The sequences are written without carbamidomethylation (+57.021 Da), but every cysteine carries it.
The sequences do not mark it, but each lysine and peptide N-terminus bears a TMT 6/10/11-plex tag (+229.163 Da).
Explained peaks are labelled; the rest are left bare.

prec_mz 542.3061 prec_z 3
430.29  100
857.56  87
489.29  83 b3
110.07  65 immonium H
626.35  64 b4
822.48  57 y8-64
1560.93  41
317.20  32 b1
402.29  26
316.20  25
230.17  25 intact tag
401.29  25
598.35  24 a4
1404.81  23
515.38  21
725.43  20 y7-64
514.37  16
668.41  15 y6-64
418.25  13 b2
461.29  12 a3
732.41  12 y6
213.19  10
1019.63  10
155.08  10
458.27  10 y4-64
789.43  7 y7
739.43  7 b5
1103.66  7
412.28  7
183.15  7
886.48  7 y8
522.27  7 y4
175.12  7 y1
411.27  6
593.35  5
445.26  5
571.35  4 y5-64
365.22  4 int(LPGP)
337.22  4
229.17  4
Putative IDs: {"STAHLPGPLLSM(ox)R": 0.99}
Modified residues: oxidation on M12 | Elemental formula: C68[13C]4H122N19[15N]O20S | Explained intensity: 52% | Backbone bonds with an ion: 9 of 12 | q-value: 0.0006 | Source protein: Rho guanine nucleotide exchange factor 10-like protein (ARHGEF10L, Q9HCE6) | Organism: Homo sapiens | Measured neutral mass: 1623.896 Da | Residues the ladder does not order: P8-L9, L10-M12

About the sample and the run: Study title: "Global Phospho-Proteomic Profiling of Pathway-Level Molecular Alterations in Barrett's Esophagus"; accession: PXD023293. Sampled organism(s): Homo sapiens. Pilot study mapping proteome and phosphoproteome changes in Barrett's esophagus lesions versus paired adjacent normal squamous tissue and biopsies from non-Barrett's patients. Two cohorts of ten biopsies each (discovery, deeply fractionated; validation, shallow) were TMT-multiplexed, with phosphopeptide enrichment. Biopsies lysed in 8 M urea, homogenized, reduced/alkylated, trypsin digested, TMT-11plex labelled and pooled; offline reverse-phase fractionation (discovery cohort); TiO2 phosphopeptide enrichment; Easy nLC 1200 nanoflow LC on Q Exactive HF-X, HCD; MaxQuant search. Sample details: material: esophageal biopsy; multiplexed: Barrett's esophagus, paired adjacent normal and non-Barrett's control biopsies. Digestion: trypsin. Spectra from Q Exactive HF-X. Multiply charged fragments may be listed at their singly charged m/z, since the data were charge-deconvoluted.